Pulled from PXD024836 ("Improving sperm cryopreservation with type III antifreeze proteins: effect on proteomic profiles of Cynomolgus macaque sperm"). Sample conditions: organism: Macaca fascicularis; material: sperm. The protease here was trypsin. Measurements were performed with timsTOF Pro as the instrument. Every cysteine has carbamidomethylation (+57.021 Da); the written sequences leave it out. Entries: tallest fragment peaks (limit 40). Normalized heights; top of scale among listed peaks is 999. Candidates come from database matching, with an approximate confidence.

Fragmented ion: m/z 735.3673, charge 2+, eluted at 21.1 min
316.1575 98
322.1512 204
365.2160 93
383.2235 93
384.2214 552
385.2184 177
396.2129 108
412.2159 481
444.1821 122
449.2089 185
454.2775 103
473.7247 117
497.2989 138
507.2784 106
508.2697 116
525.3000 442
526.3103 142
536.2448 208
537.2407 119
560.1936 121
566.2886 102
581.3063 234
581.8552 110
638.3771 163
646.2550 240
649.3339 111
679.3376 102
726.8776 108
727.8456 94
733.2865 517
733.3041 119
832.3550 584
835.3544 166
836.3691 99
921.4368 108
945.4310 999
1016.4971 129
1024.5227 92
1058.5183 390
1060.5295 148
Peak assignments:
646.26 y5
733.29 y6
832.36 y7
945.43 y8
1058.52 y9
412.22 b4
525.30 b5
638.38 b6
508.27 b5-NH3
384.22 a4
Proposed peptide: PSNIILVSSDHCK 90%
Modified residues: only the fixed ones | Calculated mass: 1468.7344 Da | Bonds covered: 5 of 12 | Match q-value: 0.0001 | Precursor neutral mass: 1468.720 Da | Order not shown by the fragments: P1-I4, S9-K13